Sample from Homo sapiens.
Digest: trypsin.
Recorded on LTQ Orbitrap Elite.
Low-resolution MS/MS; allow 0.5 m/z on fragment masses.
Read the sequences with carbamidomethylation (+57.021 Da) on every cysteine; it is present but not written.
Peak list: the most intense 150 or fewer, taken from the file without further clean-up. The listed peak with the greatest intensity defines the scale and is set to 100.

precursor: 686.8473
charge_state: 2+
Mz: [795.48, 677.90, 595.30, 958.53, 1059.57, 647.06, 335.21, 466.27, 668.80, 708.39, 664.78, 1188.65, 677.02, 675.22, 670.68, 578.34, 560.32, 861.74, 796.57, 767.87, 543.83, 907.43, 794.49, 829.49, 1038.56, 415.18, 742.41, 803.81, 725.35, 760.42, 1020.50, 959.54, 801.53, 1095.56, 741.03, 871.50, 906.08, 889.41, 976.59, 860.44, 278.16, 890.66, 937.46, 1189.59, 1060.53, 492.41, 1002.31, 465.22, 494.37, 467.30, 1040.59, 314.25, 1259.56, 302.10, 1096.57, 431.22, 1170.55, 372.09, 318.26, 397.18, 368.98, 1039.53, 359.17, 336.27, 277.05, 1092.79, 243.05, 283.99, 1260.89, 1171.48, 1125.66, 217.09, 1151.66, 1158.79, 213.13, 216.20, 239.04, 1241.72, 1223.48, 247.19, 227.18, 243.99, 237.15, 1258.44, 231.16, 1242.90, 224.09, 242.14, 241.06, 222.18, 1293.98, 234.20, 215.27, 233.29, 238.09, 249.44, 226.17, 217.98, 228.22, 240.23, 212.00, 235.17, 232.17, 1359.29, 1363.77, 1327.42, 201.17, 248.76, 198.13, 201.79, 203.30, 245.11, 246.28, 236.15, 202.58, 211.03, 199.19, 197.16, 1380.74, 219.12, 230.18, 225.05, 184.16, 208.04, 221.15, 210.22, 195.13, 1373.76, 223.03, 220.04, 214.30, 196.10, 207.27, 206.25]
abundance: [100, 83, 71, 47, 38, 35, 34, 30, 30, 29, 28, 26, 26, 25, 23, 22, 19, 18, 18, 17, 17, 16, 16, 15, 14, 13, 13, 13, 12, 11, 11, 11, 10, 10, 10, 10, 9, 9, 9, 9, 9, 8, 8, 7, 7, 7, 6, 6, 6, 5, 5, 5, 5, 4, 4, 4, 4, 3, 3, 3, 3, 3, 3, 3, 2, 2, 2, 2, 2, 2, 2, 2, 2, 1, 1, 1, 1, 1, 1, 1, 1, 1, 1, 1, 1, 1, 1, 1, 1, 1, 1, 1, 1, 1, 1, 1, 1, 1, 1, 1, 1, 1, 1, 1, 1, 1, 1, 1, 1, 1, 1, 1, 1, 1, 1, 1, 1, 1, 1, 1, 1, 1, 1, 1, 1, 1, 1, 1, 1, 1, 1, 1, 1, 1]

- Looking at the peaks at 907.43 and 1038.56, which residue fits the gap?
  Measured gap 131.13 versus residue mass 131.04: a match to methionine (M).

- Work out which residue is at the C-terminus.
  The residue is arginine (R).

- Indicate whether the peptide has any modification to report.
  Yes. Reportable: a heavy SILAC label on R12.

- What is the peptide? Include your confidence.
  IAETYSIEMGPR[Label:13C(6)] - secure

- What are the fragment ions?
  278.16 = y_2; 314.25 = b_3; 318.26 = y_3-NH3; 335.21 = y_3; 397.18 = b_4-H2O; 415.18 = b_4; 466.27 = y_4; 467.30 = y_4 iso1; 560.32 = b_5-H2O; 578.34 = b_5; 595.30 = y_5; 677.90 = parent-H2O++; 708.39 = y_6; 760.42 = b_7-H2O; 795.48 = y_7; 796.57 = y_7 iso1; 889.41 = b_8-H2O; 907.43 = b_8; 958.53 = y_8; 959.54 = y_8 iso1; 1020.50 = b_9-H2O; 1038.56 = b_9; 1039.53 = b_9 iso1; 1059.57 = y_9; 1060.53 = y_9 iso1; 1095.56 = b_10; 1096.57 = b_10 iso1; 1170.55 = y_10-H2O; 1171.48 = y_10-H2O iso1; 1188.65 = y_10; 1189.59 = y_10 iso1; 1259.56 = y_11

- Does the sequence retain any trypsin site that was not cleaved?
  There are none.

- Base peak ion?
  m/z 795.48 corresponds to y_7, i.e. the last 7 residues (SIEMGPR), charge 1+.

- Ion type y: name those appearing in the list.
  y2, y3, y4, y5, y6, y7, y8, y9, y10 and y11.